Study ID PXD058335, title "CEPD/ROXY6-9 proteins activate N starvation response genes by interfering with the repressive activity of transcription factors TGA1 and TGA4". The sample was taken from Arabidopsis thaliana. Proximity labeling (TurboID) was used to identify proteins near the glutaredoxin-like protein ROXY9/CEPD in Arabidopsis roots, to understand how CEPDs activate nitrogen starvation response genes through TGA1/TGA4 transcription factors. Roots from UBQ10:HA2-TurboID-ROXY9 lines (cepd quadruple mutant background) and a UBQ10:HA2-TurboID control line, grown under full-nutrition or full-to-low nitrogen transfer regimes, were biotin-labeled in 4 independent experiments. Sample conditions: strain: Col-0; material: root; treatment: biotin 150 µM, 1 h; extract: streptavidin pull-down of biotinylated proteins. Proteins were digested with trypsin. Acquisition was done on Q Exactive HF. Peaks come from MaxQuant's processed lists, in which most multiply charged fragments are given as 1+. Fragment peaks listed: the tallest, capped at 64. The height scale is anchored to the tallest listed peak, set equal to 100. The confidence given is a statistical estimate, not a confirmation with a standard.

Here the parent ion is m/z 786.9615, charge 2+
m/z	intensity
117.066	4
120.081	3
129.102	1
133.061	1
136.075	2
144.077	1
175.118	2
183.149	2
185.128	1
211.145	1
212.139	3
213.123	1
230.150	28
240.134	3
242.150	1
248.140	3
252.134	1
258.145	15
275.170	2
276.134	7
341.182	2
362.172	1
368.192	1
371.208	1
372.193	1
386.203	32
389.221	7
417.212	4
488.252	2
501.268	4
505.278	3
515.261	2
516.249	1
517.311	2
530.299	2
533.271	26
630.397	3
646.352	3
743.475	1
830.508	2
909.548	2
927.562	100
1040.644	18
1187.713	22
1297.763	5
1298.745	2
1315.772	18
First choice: [Carbamidomethyl]-SLQFLPSIISAALR
Confidence: 55%
Other candidates: none
Fragment ions:
ion	m/z
a1	117.07
immonium F	120.08
y1	175.12
int(LP-CO)	183.15
int(AL)	185.13
int(LP)	211.15
a2	230.15
b2-H2O	240.13
int(LQ)	242.15
int(QF-CO)	248.14
b2	258.15
int(QF)	276.13
b3-H2O	368.19
b3	386.20
a4	505.28
b4-H2O	515.26
b4-NH3	516.25
y5	517.31
b4	533.27
y6	630.40
b5	646.35
y7	743.48
y8	830.51
y9-H2O	909.55
y9	927.56
y10	1040.64
y11	1187.71
y12-H2O	1297.76
y12-NH3	1298.75
y12	1315.77